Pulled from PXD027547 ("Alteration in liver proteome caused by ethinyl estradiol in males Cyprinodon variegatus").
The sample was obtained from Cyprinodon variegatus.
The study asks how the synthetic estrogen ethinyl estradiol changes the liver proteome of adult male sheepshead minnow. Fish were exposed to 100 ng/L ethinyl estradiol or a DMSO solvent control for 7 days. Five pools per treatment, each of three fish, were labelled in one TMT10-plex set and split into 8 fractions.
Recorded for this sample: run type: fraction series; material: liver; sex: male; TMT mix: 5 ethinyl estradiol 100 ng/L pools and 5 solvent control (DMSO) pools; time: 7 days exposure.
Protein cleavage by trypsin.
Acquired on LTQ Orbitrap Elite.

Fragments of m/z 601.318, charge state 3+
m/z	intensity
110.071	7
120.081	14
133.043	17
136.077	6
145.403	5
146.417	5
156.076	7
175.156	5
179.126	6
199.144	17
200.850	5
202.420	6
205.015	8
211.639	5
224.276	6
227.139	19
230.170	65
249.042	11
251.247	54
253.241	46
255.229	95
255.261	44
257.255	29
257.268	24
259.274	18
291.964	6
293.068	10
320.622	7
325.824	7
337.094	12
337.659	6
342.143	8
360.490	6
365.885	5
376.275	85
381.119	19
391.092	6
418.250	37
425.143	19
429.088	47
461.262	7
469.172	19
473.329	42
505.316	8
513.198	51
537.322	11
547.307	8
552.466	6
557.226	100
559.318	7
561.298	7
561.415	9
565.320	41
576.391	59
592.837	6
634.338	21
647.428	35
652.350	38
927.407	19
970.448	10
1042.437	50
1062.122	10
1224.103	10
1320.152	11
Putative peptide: [TMT6plex]-TSFSC[Carbamidomethyl]DDLASLK[TMT6plex]
Conf.: firm, 99%
Elemental formula: C72[13C]8H130N16[15N]2O26S
Protein match: Proteasome activator complex subunit 1 (A0A3Q2CAW6)
Species: Cyprinodon variegatus
Precursor neutral mass: 1800.932 Da
What each peak is:
110.071	7	none
120.081	14	immonium F
133.043	17	immonium C(cam)
136.077	6	none
145.403	5	none
146.417	5	none
156.076	7	none
175.156	5	none
179.126	6	none
199.144	17	none
200.850	5	none
202.420	6	none
205.015	8	none
211.639	5	none
224.276	6	none
227.139	19	none
230.170	65	tag ion
249.042	11	none
251.247	54	none
253.241	46	none
255.229	95	none
255.261	44	none
257.255	29	none
257.268	24	none
259.274	18	none
291.964	6	none
293.068	10	none
320.622	7	none
325.824	7	none
337.094	12	none
337.659	6	none
342.143	8	none
360.490	6	none
365.885	5	none
376.275	85	y_1
381.119	19	none
391.092	6	internal-C[Carbamidomethyl]DD
418.250	37	b_2
425.143	19	none
429.088	47	none
461.262	7	none
469.172	19	none
473.329	42	none
505.316	8	none
513.198	51	none
537.322	11	a_3
547.307	8	b_3-H2O
552.466	6	none
557.226	100	none
559.318	7	none
561.298	7	none
561.415	9	none
565.320	41	b_3
576.391	59	y_3
592.837	6	none
634.338	21	b_4-H2O
647.428	35	y_4
652.350	38	b_4
927.407	19	b_6
970.448	10	none
1042.437	50	b_7
1062.122	10	none
1224.103	10	none
1320.152	11	none